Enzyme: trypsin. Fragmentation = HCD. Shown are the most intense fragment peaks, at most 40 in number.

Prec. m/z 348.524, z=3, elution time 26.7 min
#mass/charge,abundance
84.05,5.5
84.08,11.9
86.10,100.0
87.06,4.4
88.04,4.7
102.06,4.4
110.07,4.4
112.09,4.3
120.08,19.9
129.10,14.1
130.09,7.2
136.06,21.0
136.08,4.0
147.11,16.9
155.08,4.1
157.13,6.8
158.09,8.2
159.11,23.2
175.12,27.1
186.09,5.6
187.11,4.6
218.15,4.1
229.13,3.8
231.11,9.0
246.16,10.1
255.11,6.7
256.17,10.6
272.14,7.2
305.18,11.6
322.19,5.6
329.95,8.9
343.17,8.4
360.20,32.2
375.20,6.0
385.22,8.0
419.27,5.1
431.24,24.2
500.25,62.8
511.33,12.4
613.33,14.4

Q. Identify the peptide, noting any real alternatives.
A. DRIDIANAR [0.99]

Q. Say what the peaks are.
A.
* 86.10 = Imm-L/I
* 87.06 = Imm-N
* 88.04 = a1+
* 112.09 = Imm-R-NH3
* 158.09 = y1-NH3+
* 175.12 = y1+
* 186.09 = internal AN
* 229.13 = y2-NH3+
* 246.16 = y2+
* 255.11 = b2-NH3+
* 272.14 = b2+
* 343.17 = y3-NH3+
* 360.20 = y3+
* 385.22 = b3+
* 431.24 = y4+
* 500.25 = b4+
* 613.33 = b5+